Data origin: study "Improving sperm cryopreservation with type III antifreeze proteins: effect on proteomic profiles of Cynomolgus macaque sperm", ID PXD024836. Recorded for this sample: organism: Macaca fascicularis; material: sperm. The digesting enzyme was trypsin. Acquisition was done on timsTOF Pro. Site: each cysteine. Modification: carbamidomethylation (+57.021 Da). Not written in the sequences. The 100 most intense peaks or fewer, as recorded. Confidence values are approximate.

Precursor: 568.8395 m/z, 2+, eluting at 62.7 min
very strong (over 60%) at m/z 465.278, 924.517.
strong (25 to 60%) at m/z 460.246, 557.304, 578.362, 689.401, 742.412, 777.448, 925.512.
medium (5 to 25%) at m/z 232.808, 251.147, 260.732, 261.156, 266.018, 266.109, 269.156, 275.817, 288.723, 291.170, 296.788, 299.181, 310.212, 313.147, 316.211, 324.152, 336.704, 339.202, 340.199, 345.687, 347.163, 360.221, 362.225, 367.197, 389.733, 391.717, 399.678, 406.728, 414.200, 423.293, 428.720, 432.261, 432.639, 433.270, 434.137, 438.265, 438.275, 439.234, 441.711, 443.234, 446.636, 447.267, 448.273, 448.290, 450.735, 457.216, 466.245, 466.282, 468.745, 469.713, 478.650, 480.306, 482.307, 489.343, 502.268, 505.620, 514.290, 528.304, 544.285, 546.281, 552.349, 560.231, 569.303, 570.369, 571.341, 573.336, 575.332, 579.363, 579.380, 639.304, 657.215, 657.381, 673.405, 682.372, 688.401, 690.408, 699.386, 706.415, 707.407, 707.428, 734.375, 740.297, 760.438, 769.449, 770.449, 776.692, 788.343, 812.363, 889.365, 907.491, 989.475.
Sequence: VLFAQLPVLH (prob. 0.99)
Error: -9.6 ppm
Cleavages seen: 7 of 9
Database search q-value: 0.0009
Neutral mass: 1135.664 Da
Order not shown by the fragments: V1-L2, L9-H10
Annotated peaks:
251.147 y2-H2O
269.156 y2
360.221 b3
423.293 internal LPVL
438.265 internal QLPV
447.267 y4-H2O
460.246 internal LFAQ
465.278 y4
466.282 y4 iso1
578.362 y5
579.363 y5 iso1
689.401 y6-NH3
690.408 y6-NH3 iso1
706.415 y6
760.438 y7-NH3
769.449 b7
770.449 b7 iso1
777.448 y7
907.491 y8-NH3
924.517 y8